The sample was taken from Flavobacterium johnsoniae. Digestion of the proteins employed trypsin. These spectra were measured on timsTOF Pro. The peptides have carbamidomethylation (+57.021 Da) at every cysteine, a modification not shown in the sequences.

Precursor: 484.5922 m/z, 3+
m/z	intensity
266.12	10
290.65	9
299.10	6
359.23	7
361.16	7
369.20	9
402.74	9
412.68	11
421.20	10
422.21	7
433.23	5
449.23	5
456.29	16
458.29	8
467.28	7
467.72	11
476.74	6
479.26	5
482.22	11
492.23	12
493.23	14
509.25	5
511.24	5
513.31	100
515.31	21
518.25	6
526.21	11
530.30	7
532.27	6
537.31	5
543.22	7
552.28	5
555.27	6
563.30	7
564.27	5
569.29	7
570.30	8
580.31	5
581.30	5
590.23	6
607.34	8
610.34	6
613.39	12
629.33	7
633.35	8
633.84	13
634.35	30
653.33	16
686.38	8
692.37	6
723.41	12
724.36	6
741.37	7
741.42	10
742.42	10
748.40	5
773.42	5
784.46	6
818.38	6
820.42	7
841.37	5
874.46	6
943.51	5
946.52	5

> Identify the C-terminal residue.
It is arginine (R).

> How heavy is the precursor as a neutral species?
1450.755 Da, from (m/z − 1.00728) × 3.

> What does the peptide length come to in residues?
Peptide length = 13 residues.

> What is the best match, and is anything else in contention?
WKGHAMEVGPLAR (confidence 99%)

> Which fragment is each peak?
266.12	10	int(GHA)
290.65	9	b5++
299.10	6	unassigned
359.23	7	y3
361.16	7	unassigned
369.20	9	unassigned
402.74	9	unassigned
412.68	11	unassigned
421.20	10	unassigned
422.21	7	unassigned
433.23	5	unassigned
449.23	5	unassigned
456.29	16	y4
458.29	8	unassigned
467.28	7	unassigned
467.72	11	unassigned
476.74	6	unassigned
479.26	5	unassigned
482.22	11	unassigned
492.23	12	b4-NH3
493.23	14	unassigned
509.25	5	b4
511.24	5	unassigned
513.31	100	y5
515.31	21	unassigned
518.25	6	unassigned
526.21	11	unassigned
530.30	7	unassigned
532.27	6	y10-NH3++
537.31	5	unassigned
543.22	7	unassigned
552.28	5	unassigned
555.27	6	unassigned
563.30	7	unassigned
564.27	5	unassigned
569.29	7	y11++
570.30	8	unassigned
580.31	5	unassigned
581.30	5	unassigned
590.23	6	unassigned
607.34	8	unassigned
610.34	6	unassigned
613.39	12	unassigned
629.33	7	unassigned
633.35	8	y12++
633.84	13	unassigned
634.35	30	unassigned
653.33	16	unassigned
686.38	8	unassigned
692.37	6	unassigned
723.41	12	y7-H2O
724.36	6	unassigned
741.37	7	unassigned
741.42	10	y7
742.42	10	unassigned
748.40	5	unassigned
773.42	5	unassigned
784.46	6	unassigned
818.38	6	unassigned
820.42	7	unassigned
841.37	5	unassigned
874.46	6	unassigned
943.51	5	y9
946.52	5	unassigned

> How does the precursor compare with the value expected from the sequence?
m/z calculated: 484.5907. Resulting error: +3.0 ppm.

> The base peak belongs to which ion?
For m/z 513.31, the assignment is y5: the last 5 residues (GPLAR), charge 1+.

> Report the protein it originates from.
Hydrogenase (BKM63_22915, A0A1J7CJ95), residues 379 to 391.